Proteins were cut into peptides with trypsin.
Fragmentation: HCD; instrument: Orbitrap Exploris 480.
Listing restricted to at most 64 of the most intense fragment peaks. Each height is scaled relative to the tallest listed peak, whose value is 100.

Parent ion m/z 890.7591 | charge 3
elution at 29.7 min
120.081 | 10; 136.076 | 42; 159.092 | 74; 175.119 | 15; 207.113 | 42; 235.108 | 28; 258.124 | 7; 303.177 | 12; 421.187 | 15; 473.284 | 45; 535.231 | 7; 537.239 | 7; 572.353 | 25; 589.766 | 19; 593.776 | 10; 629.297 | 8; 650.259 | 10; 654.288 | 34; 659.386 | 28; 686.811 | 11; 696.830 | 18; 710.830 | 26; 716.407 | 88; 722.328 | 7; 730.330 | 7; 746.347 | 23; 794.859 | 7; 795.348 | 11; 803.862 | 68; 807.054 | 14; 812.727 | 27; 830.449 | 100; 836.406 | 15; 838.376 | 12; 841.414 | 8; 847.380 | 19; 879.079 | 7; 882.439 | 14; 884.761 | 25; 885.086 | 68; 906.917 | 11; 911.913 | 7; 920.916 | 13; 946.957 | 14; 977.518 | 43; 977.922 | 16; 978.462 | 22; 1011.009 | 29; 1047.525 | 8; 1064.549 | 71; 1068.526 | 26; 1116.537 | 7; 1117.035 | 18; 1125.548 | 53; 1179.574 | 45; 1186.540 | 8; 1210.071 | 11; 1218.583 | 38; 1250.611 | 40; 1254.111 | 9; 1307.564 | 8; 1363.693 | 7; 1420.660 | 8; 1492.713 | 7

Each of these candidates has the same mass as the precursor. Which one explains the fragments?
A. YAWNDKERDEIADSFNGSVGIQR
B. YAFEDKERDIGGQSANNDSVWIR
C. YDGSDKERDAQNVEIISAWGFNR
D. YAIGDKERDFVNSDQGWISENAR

Result: A, YAWNDKERDEIADSFNGSVGIQR. The b and y ions that match come to 32 for A, 4 for B, 2 for C and 4 for D.

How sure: confident
Ions assigned:
120.081 immonium F
136.076 immonium Y
159.092 immonium W
175.119 y1
207.113 a2
235.108 b2
258.124 internal-AW
303.177 y2
421.187 b3
473.284 y4
535.231 b4
572.353 y5
589.766 b9^2+
650.259 b5
654.288 b10^2+
659.386 y6
710.830 b11^2+
716.407 y7
746.347 b12^2+
794.859 b13-H2O^2+
795.348 b13-NH3^2+
803.862 b13^2+
812.727 y21^3+
830.449 y8
836.406 y22^3+
838.376 b14-H2O^2+
847.380 b14^2+
882.439 y16^2+
884.761 prec-H2O^3+
885.086 prec-NH3^3+
911.913 b15-H2O^2+
920.916 b15^2+
946.957 y17^2+
977.518 y9
1011.009 y18^2+
1047.525 y10-NH3
1064.549 y10
1068.526 y19^2+
1116.537 y20-H2O^2+
1117.035 y20-NH3^2+
1125.548 y20^2+
1179.574 y11
1210.071 y21-NH3^2+
1218.583 y21^2+
1250.611 y12
1254.111 y22^2+
1307.564 b10
1363.693 y13
1420.660 b11